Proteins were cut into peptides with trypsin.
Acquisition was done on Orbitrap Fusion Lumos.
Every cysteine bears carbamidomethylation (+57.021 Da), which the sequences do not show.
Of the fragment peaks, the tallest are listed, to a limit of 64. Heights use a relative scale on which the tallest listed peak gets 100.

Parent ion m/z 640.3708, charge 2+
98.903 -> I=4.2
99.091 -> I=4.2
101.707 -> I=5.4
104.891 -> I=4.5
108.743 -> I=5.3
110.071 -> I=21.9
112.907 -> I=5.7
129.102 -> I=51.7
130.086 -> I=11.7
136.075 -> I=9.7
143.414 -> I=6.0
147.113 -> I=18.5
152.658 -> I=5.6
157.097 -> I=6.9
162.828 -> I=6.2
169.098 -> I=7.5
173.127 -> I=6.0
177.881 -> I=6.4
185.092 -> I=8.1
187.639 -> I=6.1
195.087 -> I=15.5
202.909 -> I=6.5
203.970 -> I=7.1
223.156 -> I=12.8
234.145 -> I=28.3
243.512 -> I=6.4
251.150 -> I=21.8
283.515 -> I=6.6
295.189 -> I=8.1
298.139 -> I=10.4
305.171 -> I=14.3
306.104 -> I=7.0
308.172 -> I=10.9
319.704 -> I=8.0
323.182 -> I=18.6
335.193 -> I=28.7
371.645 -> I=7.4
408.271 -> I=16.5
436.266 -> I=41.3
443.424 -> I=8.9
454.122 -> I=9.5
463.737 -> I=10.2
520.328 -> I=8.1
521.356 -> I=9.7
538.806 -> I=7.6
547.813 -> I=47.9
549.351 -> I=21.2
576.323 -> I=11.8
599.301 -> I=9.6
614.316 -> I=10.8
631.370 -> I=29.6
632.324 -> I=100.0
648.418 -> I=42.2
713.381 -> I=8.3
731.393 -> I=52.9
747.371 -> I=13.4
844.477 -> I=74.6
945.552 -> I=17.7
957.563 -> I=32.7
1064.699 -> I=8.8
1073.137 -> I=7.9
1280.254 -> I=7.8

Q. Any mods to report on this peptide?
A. Negative.

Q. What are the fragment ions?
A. immonium H at 110.071, y1-H2O at 129.102, y1-NH3 at 130.086, y1 at 147.113, b2-NH3 at 169.098, GH internal at 195.087, HI-CO internal at 223.156, y2 at 234.145, HI internal at 251.150, a3 at 295.189, PAE internal at 298.139, b3-H2O at 305.171, GHI internal at 308.172, b3 at 323.182, y3 at 335.193, a4 at 408.271, b4 at 436.266, a5 at 521.356, y10-H2O 2+ at 538.806, y10 2+ at 547.813, b5 at 549.351, y11 2+ at 576.323, y6-H2O at 614.316, parent-H2O 2+ at 631.370, y6 at 632.324, b6 at 648.418, y7-H2O at 713.381, y7 at 731.393, y8 at 844.477, b9 at 945.552, y9 at 957.563

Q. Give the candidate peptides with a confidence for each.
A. KGHIIVPAETSK (confidence 0.99)